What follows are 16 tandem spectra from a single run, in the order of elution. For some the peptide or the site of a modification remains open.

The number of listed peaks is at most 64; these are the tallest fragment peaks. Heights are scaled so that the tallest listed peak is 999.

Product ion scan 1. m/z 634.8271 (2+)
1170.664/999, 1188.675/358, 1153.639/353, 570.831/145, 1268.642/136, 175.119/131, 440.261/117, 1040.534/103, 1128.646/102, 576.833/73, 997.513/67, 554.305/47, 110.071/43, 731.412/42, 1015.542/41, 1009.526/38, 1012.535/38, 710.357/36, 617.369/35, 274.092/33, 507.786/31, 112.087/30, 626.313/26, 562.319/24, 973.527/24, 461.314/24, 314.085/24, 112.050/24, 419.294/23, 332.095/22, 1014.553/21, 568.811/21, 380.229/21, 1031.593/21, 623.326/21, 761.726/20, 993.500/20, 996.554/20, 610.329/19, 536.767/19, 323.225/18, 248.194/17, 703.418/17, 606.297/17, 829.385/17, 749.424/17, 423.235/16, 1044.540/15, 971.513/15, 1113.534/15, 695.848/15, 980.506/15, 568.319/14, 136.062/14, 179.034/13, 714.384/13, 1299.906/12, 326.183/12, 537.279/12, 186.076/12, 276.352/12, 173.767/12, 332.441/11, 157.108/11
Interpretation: [+304.2071]-RSS[+79.9663]NPPAR - 0.75; else [+304.2071]-RS[+79.9663]SNPPAR - 0.15
The fragments leave the site open.
Protein match: Eukaryotic translation initiation factor 4B (Eif4b, Q5RKG9)
Position in protein: 487-494
Annotated peaks for the first candidate: parent (1268.642), y1 (175.119), y4 (440.261), y5 (554.305), b4-H3PO4 (731.412), y7-H3PO4 (710.357), b3-H3PO4 (617.369), imm(R-NH3) (112.087), parent-NH3²⁺ (626.313), b1 (461.314), y6-H3PO4 (623.326), b7-H3PO4 (996.554), b4 (829.385), y4-NH3 (423.235), y3-NH3 (326.183), y5-NH3 (537.279), y1-H2O (157.108)

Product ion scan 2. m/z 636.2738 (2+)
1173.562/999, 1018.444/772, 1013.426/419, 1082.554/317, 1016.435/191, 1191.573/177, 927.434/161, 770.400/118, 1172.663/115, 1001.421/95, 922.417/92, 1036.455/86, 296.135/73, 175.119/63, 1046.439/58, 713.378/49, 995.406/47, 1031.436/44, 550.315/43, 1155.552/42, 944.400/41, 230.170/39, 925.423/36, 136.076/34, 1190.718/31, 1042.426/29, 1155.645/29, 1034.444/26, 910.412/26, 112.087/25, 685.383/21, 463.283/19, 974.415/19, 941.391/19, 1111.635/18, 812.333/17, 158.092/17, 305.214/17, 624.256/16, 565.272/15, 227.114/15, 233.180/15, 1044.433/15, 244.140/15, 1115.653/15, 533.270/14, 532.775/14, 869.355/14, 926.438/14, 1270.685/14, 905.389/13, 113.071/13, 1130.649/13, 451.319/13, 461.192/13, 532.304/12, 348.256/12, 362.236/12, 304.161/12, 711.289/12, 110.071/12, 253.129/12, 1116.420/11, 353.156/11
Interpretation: [+304.2071]-GTSYGC[+57.0215]S[+79.9663]R - 0.90
Mass error: -0.6 ppm
Explained intensity: 11%
Protein match: Serine/arginine-rich splicing factor 9 (Srsf9, Q5PPI1)
Position in protein: 187-194
Annotated peaks: b5 (770.400), y1 (175.119), b4 (713.378), b3 (550.315), imm(Y) (136.076), imm(R-NH3) (112.087), a4 (685.383), b2 (463.283), y7-H3PO4 (812.333), y1-NH3 (158.092), whole tag (305.214), y5-H3PO4 (624.256), y2-H3PO4 (244.140), y4-H3PO4 (461.192), b3-H2O (532.304), b1 (362.236), y6-H3PO4 (711.289)

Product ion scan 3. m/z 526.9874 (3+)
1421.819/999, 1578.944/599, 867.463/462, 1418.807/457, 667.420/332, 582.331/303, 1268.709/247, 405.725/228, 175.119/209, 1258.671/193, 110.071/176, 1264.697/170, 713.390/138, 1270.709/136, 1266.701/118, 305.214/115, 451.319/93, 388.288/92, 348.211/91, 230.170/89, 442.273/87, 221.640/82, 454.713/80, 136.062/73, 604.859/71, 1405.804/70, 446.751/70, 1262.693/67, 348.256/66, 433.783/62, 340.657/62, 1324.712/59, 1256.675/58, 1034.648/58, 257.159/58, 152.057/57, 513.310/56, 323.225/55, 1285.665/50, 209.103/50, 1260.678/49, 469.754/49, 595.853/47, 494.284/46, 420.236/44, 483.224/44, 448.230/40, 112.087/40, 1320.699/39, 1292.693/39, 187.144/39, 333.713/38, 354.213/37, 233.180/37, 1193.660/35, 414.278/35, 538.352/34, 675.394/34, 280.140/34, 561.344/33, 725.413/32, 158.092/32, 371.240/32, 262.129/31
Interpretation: [+304.2071]-EK[+304.2071]PASSPVR - 0.90
Mass error: +1.1 ppm
Explained intensity: 21%
Protein match: MAP kinase-activating death domain protein (Madd, O08873)
Position in protein: 1220-1228
Annotated peaks: parent (1578.944), y1 (175.119), y7 (713.390), whole tag (305.214), b6²⁺ (604.859), b2²⁺ (433.783), b4 (1034.648), y2-NH3 (257.159), b6-H2O²⁺ (595.853), imm(R-NH3) (112.087), y3-NH3 (354.213), b5²⁺ (561.344), y1-NH3 (158.092), y3 (371.240)

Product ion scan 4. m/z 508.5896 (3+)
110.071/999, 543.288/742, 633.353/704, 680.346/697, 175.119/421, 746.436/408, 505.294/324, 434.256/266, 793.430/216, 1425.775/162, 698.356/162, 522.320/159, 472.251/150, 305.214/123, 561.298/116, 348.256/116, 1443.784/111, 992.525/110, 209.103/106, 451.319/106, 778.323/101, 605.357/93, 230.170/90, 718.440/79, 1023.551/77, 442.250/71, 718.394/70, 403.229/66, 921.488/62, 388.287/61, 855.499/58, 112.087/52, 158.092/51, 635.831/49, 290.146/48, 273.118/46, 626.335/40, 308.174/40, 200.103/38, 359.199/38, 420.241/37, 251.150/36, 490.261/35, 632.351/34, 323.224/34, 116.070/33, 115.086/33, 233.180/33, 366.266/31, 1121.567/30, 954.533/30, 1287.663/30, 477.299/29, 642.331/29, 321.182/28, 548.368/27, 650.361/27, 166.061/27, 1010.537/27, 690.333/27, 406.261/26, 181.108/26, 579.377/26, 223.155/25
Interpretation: [+304.2071]-EAQLHAS[+79.9663]LDR - 0.99
Mass error: +0.3 ppm
Explained intensity: 77%
Protein match: Coiled-coil domain containing 177 (Ccdc177, D4A8V2)
Position in protein: 692-701
Annotated peaks: imm(H) (110.071), y5-H3PO4 (543.288), b3 (633.353), y6-H3PO4 (680.346), y1 (175.119), b4 (746.436), b2 (505.294), b1 (434.256), y7-H3PO4 (793.430), y4-H3PO4 (472.251), whole tag (305.214), y9-H3PO4 (992.525), internal-HA (209.103), y6 (778.323), a3 (605.357), a4 (718.440), b7-H3PO4 (1023.551), b5²⁺ (442.250), y3 (403.229), y8-H3PO4 (921.488), imm(R-NH3) (112.087), y1-NH3 (158.092), y2 (290.146), y2-NH3 (273.118), b9-H3PO4²⁺ (626.335), internal-AQ (200.103), internal-LH (251.150), b6 (954.533), a2 (477.299), a1 (406.261), internal-HA-CO (181.108), internal-LH-CO (223.155)

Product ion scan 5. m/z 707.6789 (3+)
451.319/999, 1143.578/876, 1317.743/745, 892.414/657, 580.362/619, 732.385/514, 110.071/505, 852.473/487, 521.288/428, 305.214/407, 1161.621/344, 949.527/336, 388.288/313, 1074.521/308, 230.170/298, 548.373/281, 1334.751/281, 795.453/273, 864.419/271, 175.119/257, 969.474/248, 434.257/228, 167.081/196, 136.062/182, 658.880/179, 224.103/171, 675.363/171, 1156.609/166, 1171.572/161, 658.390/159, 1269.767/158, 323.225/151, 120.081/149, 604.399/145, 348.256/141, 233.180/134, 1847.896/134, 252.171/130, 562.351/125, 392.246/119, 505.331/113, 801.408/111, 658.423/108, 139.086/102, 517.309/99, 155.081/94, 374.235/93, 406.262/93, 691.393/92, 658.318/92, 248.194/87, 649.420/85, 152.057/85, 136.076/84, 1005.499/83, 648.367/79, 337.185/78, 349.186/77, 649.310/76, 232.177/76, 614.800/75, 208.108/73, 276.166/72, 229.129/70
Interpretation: [+304.2071]-ESPGGC[+57.0215]IS[+79.9663]PGSQEK[+304.2071] - 0.99
Mass error: +2.0 ppm
Explained intensity: 43%
Annotated peaks: y1 (451.319), b6 (892.414), y2 (580.362), b5 (732.385), y5 (852.473), b2 (521.288), whole tag (305.214), y6 (949.527), b8-H3PO4 (1074.521), y4 (795.453), a6 (864.419), b1 (434.257), b4 (675.363), b9-H3PO4 (1171.572), y2-H2O (562.351), a1 (406.262), y3-NH3 (691.393), b7 (1005.499)

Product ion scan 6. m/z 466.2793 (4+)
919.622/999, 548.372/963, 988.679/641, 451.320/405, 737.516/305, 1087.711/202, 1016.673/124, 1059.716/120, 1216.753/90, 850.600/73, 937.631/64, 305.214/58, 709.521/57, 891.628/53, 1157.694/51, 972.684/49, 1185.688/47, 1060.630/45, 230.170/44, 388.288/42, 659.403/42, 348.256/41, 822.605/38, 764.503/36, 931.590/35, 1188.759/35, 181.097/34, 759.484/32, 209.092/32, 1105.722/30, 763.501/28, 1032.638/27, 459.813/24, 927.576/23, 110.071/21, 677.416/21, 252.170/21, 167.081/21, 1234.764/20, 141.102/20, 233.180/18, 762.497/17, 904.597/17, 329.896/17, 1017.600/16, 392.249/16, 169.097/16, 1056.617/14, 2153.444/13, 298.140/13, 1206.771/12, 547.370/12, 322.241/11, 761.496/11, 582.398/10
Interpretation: [+304.2071]-K[+304.2071]LS[+79.9663]PAEPK[+304.2071] - 0.99
Mass error: -0.8 ppm
Explained intensity: 68%
Protein match: Secretory carrier-associated membrane protein (Scamp3, E9PTW1)
Position in protein: 77-84
Annotated peaks: b3-H3PO4 (919.622), y2 (548.372), y1 (451.320), b1 (737.516), b5-H3PO4 (1087.711), b4-H3PO4 (1016.673), b6-H3PO4 (1216.753), b2 (850.600), whole tag (305.214), a1 (709.521), a5 (1157.694), b5 (1185.688), y3-H2O (659.403), a2 (822.605), y3 (677.416), internal-PA-CO (141.102), b3 (1017.600), internal-PA (169.097), internal-PAE (298.140)

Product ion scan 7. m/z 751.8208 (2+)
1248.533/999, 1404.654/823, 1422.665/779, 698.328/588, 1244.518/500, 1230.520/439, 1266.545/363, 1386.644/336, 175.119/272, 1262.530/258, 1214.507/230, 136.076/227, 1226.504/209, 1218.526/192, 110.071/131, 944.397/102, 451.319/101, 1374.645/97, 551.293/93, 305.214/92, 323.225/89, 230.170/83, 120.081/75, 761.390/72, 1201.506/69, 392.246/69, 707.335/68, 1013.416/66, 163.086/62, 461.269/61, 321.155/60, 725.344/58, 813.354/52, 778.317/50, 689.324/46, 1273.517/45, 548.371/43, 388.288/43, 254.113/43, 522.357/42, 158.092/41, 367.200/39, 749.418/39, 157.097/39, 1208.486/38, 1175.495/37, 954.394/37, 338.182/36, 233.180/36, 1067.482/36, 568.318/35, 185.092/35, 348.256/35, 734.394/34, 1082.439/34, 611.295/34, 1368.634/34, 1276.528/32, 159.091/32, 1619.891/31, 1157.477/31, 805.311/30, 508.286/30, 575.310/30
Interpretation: [+304.2071]-SS[+79.9663]MDSC[+57.0215]LYR - 0.98
Mass error: +0.2 ppm
Explained intensity: 21%
Protein match: Protein TANC2 (Tanc2, F1LTE0)
Position in protein: 219-227
Annotated peaks: y5 (698.328), y1 (175.119), imm(Y) (136.076), y7 (944.397), whole tag (305.214), b1 (392.246), b4-H3PO4 (707.335), y8-H3PO4 (1013.416), b2-H3PO4 (461.269), y2-NH3 (321.155), y6 (813.354), y1-NH3 (158.092), b6-H3PO4 (954.394), y2 (338.182), b7-H3PO4 (1067.482), y4 (611.295), b4 (805.311)

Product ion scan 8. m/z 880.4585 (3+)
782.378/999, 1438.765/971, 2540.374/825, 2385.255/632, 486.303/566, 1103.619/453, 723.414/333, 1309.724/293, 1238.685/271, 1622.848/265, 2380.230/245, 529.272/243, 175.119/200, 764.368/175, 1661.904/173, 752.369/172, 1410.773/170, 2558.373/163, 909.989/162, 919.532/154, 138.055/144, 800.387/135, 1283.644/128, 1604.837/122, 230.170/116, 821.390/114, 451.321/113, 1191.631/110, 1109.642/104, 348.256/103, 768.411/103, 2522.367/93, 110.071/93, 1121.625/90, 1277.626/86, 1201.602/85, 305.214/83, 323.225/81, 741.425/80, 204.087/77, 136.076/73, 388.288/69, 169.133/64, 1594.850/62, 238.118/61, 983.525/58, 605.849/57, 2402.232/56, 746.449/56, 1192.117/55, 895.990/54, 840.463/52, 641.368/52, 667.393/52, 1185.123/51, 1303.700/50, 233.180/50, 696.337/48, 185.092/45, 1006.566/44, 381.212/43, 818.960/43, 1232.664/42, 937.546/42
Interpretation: [+304.2071]-K[+304.2071]ENEEAEPSPVPGT[+79.9663]PTLR - 0.99
Mass error: +1.4 ppm
Explained intensity: 44%
Protein match: ATP-binding cassette subfamily C member 4 (Abcc4, F1M3J4)
Position in protein: 633-650
Annotated peaks: b7 (1438.765), y4 (486.303), y11-H3PO4 (1103.619), y7-H3PO4 (723.414), b6 (1309.724), b5 (1238.685), b9 (1622.848), y1 (175.119), a7 (1410.773), b11²⁺ (909.989), y9-H3PO4 (919.532), b9-H2O (1604.837), y7 (821.390), b4 (1109.642), b8²⁺ (768.411), y11 (1201.602), whole tag (305.214), a9 (1594.850), y13-H3PO4 (1303.700), internal-PS (185.092), y10-H3PO4 (1006.566), internal-PSPV (381.212), y12-H3PO4 (1232.664)

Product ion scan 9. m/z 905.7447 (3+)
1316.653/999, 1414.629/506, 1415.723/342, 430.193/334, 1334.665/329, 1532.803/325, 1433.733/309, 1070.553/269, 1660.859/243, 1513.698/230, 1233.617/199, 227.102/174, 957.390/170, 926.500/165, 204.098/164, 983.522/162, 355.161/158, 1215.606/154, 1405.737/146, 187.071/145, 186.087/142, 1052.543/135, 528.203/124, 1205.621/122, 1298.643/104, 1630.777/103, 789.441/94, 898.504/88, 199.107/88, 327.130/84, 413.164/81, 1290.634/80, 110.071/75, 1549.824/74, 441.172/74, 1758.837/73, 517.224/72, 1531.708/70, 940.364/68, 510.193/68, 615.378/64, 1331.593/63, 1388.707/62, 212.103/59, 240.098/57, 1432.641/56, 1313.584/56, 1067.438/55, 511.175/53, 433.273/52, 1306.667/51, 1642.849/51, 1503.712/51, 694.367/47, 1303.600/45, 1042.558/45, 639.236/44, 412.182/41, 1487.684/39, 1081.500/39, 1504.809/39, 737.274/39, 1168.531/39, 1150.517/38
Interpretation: [+304.2071]-QLS[+79.9663]SSHGSYTVVQPNDNSPEQG - 0.65; else [+304.2071]-QLSSS[+79.9663]HGSYTVVQPNDNSPEQG - 0.20; else [+304.2071]-QLSS[+79.9663]SHGSYTVVQPNDNSPEQG - 0.15
The fragments leave the site open.
Annotated peaks for the first candidate: b10-H2O (1414.629), y4 (430.193), b10-H3PO4 (1334.665), b12-H3PO4 (1532.803), b11-H3PO4 (1433.733), b8-H3PO4 (1070.553), b13-H3PO4 (1660.859), b11-H2O (1513.698), b9-H3PO4 (1233.617), internal-PE (227.102), y9 (957.390), b6-H3PO4 (926.500), y2 (204.098), b7-H3PO4 (983.522), internal-PEQ (355.161), y2-NH3 (187.071), y2-H2O (186.087), internal-PNDNS (528.203), b12 (1630.777), b5-H3PO4 (789.441), internal-PE-CO (199.107), internal-PND (327.130), y4-NH3 (413.164), imm(H) (110.071), internal-PNDN (441.172), b13 (1758.837), y5 (517.224), b11 (1531.708), y9-NH3 (940.364), b3-H3PO4 (615.378), b9 (1331.593), internal-PN (212.103), b10 (1432.641), b9-H2O (1313.584), y10-H2O (1067.438), b1 (433.273), a11 (1503.712), a9 (1303.600), y4-H2O (412.182), b7 (1081.500), b8 (1168.531), b8-H2O (1150.517)

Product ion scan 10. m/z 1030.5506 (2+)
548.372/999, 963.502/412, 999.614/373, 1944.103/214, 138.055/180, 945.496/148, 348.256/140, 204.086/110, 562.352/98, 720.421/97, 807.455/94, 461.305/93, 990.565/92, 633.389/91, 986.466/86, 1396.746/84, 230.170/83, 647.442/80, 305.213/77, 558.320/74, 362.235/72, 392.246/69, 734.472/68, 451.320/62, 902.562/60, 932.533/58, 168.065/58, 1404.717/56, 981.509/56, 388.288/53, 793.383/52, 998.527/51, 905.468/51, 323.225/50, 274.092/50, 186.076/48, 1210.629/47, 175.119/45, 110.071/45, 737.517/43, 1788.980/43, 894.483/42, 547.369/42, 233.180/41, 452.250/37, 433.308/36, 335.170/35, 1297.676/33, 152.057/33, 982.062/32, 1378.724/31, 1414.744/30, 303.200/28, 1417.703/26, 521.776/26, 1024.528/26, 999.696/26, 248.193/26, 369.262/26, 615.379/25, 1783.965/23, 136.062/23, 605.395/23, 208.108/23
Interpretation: [+304.2071]-GVTASSSS[+79.9663]PPASVPK[+304.2071] - 0.98
Mass error: +0.9 ppm
Explained intensity: 53%
Protein match: Neural cell adhesion molecule 1 (Ncam1, A0A8I6ACD2)
Position in protein: 880-894
Annotated peaks: y2 (548.372), b8-H3PO4 (963.502), y7 (999.614), b3 (562.352), b5 (720.421), b6 (807.455), b2 (461.305), b4 (633.389), y3 (647.442), whole tag (305.213), b1 (362.235), y4 (734.472), y1 (451.320), y6 (902.562), b7 (894.483), internal-PPASV (452.250), a2 (433.308), b13-H3PO4 (1414.744), b4-H2O (615.379), a4 (605.395)

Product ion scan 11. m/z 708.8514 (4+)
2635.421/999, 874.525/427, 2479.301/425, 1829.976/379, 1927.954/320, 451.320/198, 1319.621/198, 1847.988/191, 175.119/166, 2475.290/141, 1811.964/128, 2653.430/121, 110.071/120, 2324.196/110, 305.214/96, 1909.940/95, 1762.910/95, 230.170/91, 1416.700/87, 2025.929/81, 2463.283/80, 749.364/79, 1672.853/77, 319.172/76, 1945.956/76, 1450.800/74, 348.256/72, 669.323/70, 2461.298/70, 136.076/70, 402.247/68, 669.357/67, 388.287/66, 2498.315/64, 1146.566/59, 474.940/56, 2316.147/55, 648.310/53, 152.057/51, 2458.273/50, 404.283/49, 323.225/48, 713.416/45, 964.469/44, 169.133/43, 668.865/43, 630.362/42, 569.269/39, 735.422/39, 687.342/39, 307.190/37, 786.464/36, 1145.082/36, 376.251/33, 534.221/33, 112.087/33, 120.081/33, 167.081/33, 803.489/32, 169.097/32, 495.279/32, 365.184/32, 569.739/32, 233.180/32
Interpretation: [+304.2071]-AEEDS[+79.9663]K[+304.2071]SIQS[+79.9663]DAPVYLRR - 0.45; else [+304.2071]-AEEDSK[+304.2071]S[+79.9663]IQS[+79.9663]DAPVYLRR - 0.45
The fragments leave the site open.
Annotated peaks for the first candidate: y7 (874.525), y1 (175.119), whole tag (305.214), parent²⁺ (1416.700), b4 (749.364), b8-H3PO4 (1450.800), a1 (348.256), imm(Y) (136.076), y6²⁺ (402.247), b7-H3PO4²⁺ (669.357), y6-NH3 (786.464), b1 (376.251), imm(R-NH3) (112.087), y6 (803.489), y8²⁺ (495.279)

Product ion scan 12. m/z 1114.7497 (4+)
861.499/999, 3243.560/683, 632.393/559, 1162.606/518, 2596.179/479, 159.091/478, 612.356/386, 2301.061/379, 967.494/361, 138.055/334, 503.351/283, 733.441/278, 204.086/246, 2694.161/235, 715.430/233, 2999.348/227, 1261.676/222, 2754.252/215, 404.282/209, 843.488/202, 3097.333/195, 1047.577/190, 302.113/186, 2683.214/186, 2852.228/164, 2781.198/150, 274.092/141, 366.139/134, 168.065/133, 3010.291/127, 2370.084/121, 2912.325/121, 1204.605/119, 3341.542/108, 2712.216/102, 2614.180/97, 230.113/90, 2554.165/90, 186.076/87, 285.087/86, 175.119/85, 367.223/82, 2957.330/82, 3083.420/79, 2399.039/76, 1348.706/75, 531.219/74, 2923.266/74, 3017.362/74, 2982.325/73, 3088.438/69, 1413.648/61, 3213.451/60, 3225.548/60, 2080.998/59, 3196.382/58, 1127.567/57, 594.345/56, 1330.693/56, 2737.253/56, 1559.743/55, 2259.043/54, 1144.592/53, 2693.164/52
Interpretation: [+304.2071]-VVETQWDVSSAASPES[+79.9663]PQEC[+57.0215]ARPEEPAS[+79.9663]PEEPPSRR - 0.55; else [+304.2071]-VVETQWDVSSAAS[+79.9663]PESPQEC[+57.0215]ARPEEPAS[+79.9663]PEEPPSRR - 0.40
The fragments leave the site open.
Protein match: Kelch repeat and BTB domain containing 11 (Kbtbd11, D4A5J1)
Position in protein: 80-115
Annotated peaks for the first candidate: b5 (861.499), b3 (632.393), b7 (1162.606), imm(W) (159.091), y5 (612.356), y20-H3PO4 (2301.061), y8 (967.494), b2 (503.351), b4 (733.441), y23-H3PO4 (2694.161), b4-H2O (715.430), b8 (1261.676), b1 (404.282), b5-H2O (843.488), y28-H3PO4 (3097.333), b6 (1047.577), internal-WD (302.113), y25-H3PO4 (2852.228), y27-H3PO4 (3010.291), y11-H3PO4 (1204.605), internal-TQ (230.113), y1 (175.119), y20 (2399.039), b9 (1348.706), internal-TQWD (531.219), y26-H3PO4 (2923.266), y29-H3PO4 (3196.382), y5-H2O (594.345), b9-H2O (1330.693), y14-H3PO4 (1559.743), b7-H2O (1144.592)

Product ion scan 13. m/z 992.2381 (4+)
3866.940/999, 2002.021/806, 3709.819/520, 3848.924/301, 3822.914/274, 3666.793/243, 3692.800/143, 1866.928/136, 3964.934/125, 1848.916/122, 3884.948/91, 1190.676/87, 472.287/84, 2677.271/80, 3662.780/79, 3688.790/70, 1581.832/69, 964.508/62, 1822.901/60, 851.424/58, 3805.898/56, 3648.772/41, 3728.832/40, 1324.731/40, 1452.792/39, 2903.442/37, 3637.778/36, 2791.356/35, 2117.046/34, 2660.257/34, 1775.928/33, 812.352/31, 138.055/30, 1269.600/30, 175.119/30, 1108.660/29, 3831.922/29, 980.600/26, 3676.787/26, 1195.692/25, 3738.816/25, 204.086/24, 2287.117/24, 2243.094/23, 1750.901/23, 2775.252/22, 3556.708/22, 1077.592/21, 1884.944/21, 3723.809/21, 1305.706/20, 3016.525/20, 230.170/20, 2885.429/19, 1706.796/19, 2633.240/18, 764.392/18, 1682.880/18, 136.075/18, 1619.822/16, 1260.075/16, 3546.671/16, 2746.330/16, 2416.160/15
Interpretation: [+304.2071]-NK[+304.2071]EQSEQETS[+79.9663]DPERGQEDLILSYEPVTR - 0.95
Mass error: +1.1 ppm
Explained intensity: 31%
Protein match: Isoform 7 of Disks large homolog 2 (Dlg2, Q63622-7)
Position in protein: 647-674
Annotated peaks: y17 (2002.021), b11-H3PO4 (1866.928), y10 (1190.676), y4 (472.287), b8 (1581.832), y8 (964.508), y7 (851.424), b6 (1324.731), b7 (1452.792), b19-H3PO4 (2791.356), y18 (2117.046), y15 (1775.928), y1 (175.119), b4 (1108.660), b3 (980.600), b5 (1195.692), y20-H3PO4 (2287.117), y9 (1077.592), y11 (1305.706), y6 (764.392), b9 (1682.880), imm(Y) (136.075), y14 (1619.822), y21-H3PO4 (2416.160)

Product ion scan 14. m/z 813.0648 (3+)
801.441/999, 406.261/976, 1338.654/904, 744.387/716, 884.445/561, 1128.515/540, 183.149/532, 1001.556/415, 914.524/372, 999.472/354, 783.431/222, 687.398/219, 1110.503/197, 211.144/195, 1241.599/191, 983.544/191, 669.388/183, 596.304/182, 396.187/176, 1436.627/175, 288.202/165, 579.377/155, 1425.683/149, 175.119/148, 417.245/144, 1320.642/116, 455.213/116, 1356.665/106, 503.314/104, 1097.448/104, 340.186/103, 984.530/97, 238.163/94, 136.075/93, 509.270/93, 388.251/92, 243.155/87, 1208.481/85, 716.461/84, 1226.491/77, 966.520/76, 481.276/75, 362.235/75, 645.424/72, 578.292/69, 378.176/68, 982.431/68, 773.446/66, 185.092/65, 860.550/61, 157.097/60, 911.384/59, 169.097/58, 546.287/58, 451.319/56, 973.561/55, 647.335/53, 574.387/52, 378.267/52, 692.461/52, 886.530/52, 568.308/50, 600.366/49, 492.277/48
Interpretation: [+304.2071]-TPPSNLSPIEDAS[+79.9663]PTEELR - 0.99
Mass error: -0.8 ppm
Explained intensity: 85%
Annotated peaks: b5 (801.441), b1 (406.261), y12-H3PO4 (1338.654), y6 (744.387), y8-H3PO4 (884.445), y10-H3PO4 (1128.515), internal-PI-CO (183.149), b7 (1001.556), b6 (914.524), y9-H3PO4 (999.472), b5-H2O (783.431), b4 (687.398), internal-PI (211.144), y11-H3PO4 (1241.599), b7-H2O (983.544), b4-H2O (669.388), internal-PPSNLS (596.304), internal-PPSN (396.187), y12 (1436.627), y2 (288.202), y13-H3PO4 (1425.683), y1 (175.119), y3 (417.245), internal-PIED (455.213), b2 (503.314), y9 (1097.448), internal-PIE (340.186), b7-NH3 (984.530), internal-PPSNL (509.270), y10-H2O (1208.481), y10 (1226.491), y8 (982.431), a5 (773.446), internal-PS (185.092), internal-PS-CO (157.097), y7 (911.384), y4 (546.287), a7 (973.561), y5 (647.335), a1 (378.267), a6 (886.530), b3 (600.366)

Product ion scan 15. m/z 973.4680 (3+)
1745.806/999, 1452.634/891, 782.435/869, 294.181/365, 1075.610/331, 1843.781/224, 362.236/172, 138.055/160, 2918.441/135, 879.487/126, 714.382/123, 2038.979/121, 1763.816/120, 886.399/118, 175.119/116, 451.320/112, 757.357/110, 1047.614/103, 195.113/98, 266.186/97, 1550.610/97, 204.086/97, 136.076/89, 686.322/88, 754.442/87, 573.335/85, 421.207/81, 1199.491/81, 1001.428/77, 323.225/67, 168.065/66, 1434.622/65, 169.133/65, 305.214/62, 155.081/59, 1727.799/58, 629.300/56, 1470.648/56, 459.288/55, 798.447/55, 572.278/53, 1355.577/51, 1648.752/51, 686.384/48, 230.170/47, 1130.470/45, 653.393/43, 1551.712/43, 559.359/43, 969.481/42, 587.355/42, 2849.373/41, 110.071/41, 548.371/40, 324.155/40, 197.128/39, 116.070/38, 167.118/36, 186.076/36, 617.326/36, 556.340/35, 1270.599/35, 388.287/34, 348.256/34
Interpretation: [+304.2071]-GPPPEPPVPPVPGVS[+79.9663]EDEAGGPGGADR - 0.99
Mass error: +0.1 ppm
Explained intensity: 76%
Protein match: Adhesion G protein-coupled receptor L1 (Adgrl1, O88917)
Position in protein: 1345-1371
Annotated peaks: y19-H3PO4 (1745.806), y16-H3PO4 (1452.634), b5 (782.435), internal-PPV (294.181), b8 (1075.610), y19 (1843.781), b1 (362.236), b6 (879.487), y22-H3PO4 (2038.979), y10 (886.399), y1 (175.119), y9 (757.357), a8 (1047.614), internal-PP (195.113), y16 (1550.610), y8 (686.322), a5 (754.442), internal-PPPE (421.207), y13-H3PO4 (1199.491), y11 (1001.428), internal-PV-CO (169.133), whole tag (305.214), internal-PG (155.081), y7 (629.300), b2 (459.288), y6 (572.278), y15-H3PO4 (1355.577), y18-H3PO4 (1648.752), y12 (1130.470), b4 (653.393), y17-H3PO4 (1551.712), internal-PPVPPV (587.355), internal-PPE (324.155), internal-PV (197.128), internal-PP-CO (167.118), internal-PPEPPV (617.326), b3 (556.340)

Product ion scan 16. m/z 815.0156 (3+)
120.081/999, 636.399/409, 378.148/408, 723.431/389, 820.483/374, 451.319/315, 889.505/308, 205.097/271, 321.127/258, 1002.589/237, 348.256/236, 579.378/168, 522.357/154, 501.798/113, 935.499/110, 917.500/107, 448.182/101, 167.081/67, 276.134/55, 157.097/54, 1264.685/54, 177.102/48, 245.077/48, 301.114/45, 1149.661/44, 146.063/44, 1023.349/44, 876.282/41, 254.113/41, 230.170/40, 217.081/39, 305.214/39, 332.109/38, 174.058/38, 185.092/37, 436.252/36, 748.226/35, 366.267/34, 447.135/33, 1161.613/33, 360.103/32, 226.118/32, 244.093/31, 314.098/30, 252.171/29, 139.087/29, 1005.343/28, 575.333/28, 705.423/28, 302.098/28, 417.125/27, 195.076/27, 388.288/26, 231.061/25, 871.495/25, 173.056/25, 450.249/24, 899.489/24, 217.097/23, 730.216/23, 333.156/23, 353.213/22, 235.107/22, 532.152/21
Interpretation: [+42.0106]-MFGAGDEDDTDFLS[+79.9663]PSGGAK[+304.2071] - 0.99
Mass error: -0.4 ppm
Explained intensity: 82%
Protein match: peptidylprolyl isomerase (Fkbp15, A0A8I6A7U0)
Position in protein: 1-20
Annotated peaks: imm(F) (120.081), y4 (636.399), b3 (378.148), y5 (723.431), y6 (820.483), y1 (451.319), y7-H3PO4 (889.505), internal-FG (205.097), b2 (321.127), y8-H3PO4 (1002.589), y3 (579.378), y2 (522.357), y8-H3PO4²⁺ (501.798), internal-PS-H2O (167.081), internal-FGA (276.134), internal-PS-CO (157.097), y10-H3PO4 (1264.685), internal-FG-CO (177.102), internal-DE (245.077), internal-GAGD (301.114), y9-H3PO4 (1149.661), a1 (146.063), internal-DT (217.081), whole tag (305.214), internal-DDT (332.109), b1 (174.058), internal-PS (185.092), internal-DDTD (447.135), internal-DED (360.103), internal-AGD (244.093), internal-DDT-H2O (314.098), y9-H3PO4²⁺ (575.333), y5-H2O (705.423), internal-GDE (302.098), internal-GDED (417.125), internal-DD (231.061), internal-GD (173.056), internal-FGAG (333.156), y5-H2O²⁺ (353.213)

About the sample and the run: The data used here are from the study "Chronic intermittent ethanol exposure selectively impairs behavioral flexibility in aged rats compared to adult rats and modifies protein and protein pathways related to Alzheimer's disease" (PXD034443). The sample was prepared from Rattus norvegicus. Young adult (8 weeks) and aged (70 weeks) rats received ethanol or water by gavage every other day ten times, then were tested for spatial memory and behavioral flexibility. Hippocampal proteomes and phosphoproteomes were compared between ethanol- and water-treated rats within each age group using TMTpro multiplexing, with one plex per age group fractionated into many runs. The sample: material: hippocampus; time: aged (70 weeks old at start); extract: phosphopeptide enrichment; tmt mix: ethanol gavage and water gavage rats; fraction: 4. Protease used: trypsin. Measurements were performed with Q Exactive HF as the instrument.